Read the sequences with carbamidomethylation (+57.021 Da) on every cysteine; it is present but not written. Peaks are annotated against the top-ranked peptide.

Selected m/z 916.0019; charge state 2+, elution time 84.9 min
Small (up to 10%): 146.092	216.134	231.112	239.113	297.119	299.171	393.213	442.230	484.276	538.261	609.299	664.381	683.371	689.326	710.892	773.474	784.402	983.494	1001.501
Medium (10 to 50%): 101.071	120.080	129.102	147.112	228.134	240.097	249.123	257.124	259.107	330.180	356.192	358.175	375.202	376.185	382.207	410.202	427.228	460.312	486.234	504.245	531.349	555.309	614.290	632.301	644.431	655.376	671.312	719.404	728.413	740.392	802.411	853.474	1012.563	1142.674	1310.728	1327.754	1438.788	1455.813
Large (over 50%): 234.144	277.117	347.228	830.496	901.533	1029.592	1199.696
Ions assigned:
y1 +K 147.112
y2 +S 234.144
y3 +I 347.228
y4 +I 460.312
y5 +A 531.349
y6 +L 644.431
y7 +E 773.474
y8 +G 830.496
y9 +A 901.533
y10 +Q 1029.592
y11 +L 1142.674
y12 +G 1199.696
y13 +Q 1327.754
y13^2 664.381
y14 +Q 1455.813
y14^2 728.413
b2 +EF 277.117
b3 +V 376.185
b4 +Q 504.245
b5 +Q 632.301
b6 +G 689.326
b7 +L 802.411
b9 +QA 1001.501
y1-H2O 129.102
y2-H2O 216.134
y10-NH3 1012.563
y13-NH3 1310.728
y13-H2O^2 655.376
y14-NH3 1438.788
y14-H2O^2 719.404
b2-H2O 259.107
b3-H2O 358.175
b4-H2O 486.234
b5-H2O 614.290
b6-H2O 671.312
b7-H2O 784.402
b9-H2O 983.494
a2 249.123
int. VQ 228.134
int. QQ 257.124
int. QGL 299.171
int. VQQ 356.192
int. FVQ 375.202
int. QQGL 427.228
immonium Q 101.071
immonium F 120.080
Proposed peptide: EFVQQGLQAGELAIISK (99%)
Molecular formula: C82H135N21O26; Monoisotopic mass: 1829.9887 Da; Matched intensity: 87%; Backbone bonds with an ion: 15 of 16; Precursor neutral mass: 1829.989 Da; Order not fixed by the main ion series: E1-F2

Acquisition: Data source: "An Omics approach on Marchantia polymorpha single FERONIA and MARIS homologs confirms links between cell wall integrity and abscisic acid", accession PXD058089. The sample under study is from Marchantia polymorpha. Sample conditions: run type: fraction series; material: thallus with rhizoids; pooled conditions: Tak-1, Tak-2, Mpfer-1, Mpmri-1; extract: strong cation exchange fractionation; fraction: SCX fraction 5. Digestion was done with trypsin. Note that the data were acquired on Q Exactive Plus with HCD fragmentation.